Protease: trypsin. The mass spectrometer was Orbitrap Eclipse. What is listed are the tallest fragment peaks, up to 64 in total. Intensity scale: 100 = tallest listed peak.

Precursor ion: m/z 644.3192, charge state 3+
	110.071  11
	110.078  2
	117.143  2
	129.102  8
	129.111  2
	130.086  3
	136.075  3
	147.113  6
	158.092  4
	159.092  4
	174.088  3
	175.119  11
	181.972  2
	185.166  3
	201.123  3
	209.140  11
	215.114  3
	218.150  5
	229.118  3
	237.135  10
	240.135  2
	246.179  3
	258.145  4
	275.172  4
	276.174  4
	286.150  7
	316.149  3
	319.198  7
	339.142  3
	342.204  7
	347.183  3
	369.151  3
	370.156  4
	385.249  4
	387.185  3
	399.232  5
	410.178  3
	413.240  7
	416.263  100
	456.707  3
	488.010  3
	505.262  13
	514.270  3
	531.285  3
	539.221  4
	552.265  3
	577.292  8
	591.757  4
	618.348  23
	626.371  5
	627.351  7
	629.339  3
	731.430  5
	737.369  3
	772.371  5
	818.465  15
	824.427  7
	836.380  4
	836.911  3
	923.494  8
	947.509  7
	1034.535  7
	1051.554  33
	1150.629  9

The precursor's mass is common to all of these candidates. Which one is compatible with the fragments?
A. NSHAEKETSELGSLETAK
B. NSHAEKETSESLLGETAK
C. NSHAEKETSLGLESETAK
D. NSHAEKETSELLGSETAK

NSHAEKETSESLLGETAK, option B. Matched b and y fragment ions: 9 for A, 12 for B, 8 for C and 9 for D.

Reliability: secure
Peak identities: 110.07 (immonium H), 129.10 (y1-H2O), 130.09 (y1-NH3), 147.11 (y1), 174.09 (a2), 201.12 (y2-NH3), 218.15 (y2), 319.20 (y3), 339.14 (b3), 387.19 (internal EKE), 410.18 (b4), 413.24 (internal LLGE), 505.26 (y5), 539.22 (b5), 577.29 (y16^3+), 591.76 (b11-H2O^2+), 618.35 (y6), 731.43 (y7), 818.47 (y8), 947.51 (y9), 1034.54 (y10)